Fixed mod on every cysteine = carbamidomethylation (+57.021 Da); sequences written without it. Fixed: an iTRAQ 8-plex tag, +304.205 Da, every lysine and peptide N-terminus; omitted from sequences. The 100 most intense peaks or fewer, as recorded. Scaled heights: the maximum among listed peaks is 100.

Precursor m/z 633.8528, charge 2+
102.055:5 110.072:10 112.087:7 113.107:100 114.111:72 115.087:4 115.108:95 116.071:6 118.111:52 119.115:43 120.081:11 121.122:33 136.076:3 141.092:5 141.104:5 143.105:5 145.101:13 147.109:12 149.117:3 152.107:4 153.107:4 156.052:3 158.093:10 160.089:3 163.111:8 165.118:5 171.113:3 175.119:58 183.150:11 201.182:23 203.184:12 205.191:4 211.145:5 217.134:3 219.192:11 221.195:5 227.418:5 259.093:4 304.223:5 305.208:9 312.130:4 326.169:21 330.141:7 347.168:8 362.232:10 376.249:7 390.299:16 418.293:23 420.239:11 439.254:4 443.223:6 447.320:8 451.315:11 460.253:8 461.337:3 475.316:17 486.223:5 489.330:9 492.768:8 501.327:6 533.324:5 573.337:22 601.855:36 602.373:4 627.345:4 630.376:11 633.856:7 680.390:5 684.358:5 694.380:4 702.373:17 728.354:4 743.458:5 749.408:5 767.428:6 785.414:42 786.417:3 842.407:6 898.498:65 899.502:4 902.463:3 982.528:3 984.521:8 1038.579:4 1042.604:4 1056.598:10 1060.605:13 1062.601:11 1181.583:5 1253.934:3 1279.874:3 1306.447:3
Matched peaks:
175.119 y1 +R
347.168 y3 +GD
460.253 y4 +L
573.337 y5 +L
702.373 y6 +E
418.293 b1 +I
694.380 b3 +M(+15.99)E
158.093 y1-NH3
330.141 y3-NH3
443.223 y4-NH3
684.358 y6-H2O
785.414 y7-CH4SO
630.376 b3-CH4SO
743.458 b4-CH4SO
390.299 a1
601.855 parent-CH4SO++
633.856 parent++
102.055 imm(E)
112.087 imm(R-NH3)
113.107 tag reporter
114.111 tag reporter
115.108 tag reporter
118.111 tag reporter
119.115 tag reporter
121.122 tag reporter
786.417 y7-CH4SO 13C
ID: IM(+15.99)ELLGDR, 99%
PTMs: oxidation on M2
Elemental formula: C47[13C]7H95N14[15N]O17S
Calculated mass: 1265.6956 Da
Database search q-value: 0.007
From protein: Amine oxidase (MAOB, A0A452FZL6)
Species: Capra hircus
Neutral mass: 1265.691 Da

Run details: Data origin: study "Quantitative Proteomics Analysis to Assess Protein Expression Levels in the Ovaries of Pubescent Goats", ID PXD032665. The material is from Capra hircus. Experimental condition: strain: Anhui white goat; material: ovary; itraq mix: prepubertal and pubertal ovaries. Protease: trypsin. The spectra were recorded on Q Exactive HF.